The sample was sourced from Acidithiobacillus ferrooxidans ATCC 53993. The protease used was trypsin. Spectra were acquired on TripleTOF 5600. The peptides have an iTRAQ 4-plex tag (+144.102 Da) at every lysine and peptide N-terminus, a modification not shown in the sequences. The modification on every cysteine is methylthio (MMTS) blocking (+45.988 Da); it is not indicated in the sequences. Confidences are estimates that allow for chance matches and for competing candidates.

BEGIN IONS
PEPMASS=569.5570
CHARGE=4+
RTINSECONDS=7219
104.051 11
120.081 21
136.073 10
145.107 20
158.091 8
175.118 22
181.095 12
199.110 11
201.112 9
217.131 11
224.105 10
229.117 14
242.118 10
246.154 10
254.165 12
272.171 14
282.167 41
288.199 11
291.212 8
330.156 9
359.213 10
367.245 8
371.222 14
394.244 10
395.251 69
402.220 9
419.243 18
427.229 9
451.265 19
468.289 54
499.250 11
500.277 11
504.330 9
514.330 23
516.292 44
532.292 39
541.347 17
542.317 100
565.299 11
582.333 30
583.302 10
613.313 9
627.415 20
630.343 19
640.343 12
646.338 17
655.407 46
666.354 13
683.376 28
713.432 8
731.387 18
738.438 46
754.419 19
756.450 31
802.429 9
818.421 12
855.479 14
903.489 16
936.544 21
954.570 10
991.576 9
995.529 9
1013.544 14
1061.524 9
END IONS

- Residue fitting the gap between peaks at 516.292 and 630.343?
  Subtraction gives 114.051, which matches the residue mass of asparagine (N) (114.043).

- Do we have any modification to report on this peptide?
  Yes. On the peptide: oxidation on M8.

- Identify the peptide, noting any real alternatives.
  HLFITPTM[+15.9949]LGTTATNPMLR [very strong]

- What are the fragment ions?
  m/z 175.118: y1+
m/z 288.199: y2+
m/z 419.243: y3+
m/z 516.292: y4+
m/z 630.343: y5+
m/z 731.387: y6+
m/z 802.429: y7+
m/z 903.489: y8+
m/z 1061.524: y10+
m/z 282.167: b1+
m/z 395.251: b2+
m/z 542.317: b3+
m/z 655.407: b4+
m/z 756.450: b5+
m/z 954.570: b7+
m/z 158.091: y1-NH3+
m/z 402.220: y3-NH3+
m/z 613.313: y5-NH3+
m/z 738.438: b5-H2O+
m/z 936.544: b7-H2O+
m/z 514.330: a3+
m/z 565.299: precursor-NH3++++
m/z 104.051: imm(M)
m/z 120.081: imm(F)
m/z 145.107: whole tag

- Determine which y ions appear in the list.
  y1, y2, y3, y4, y5, y6, y7, y8 and y10.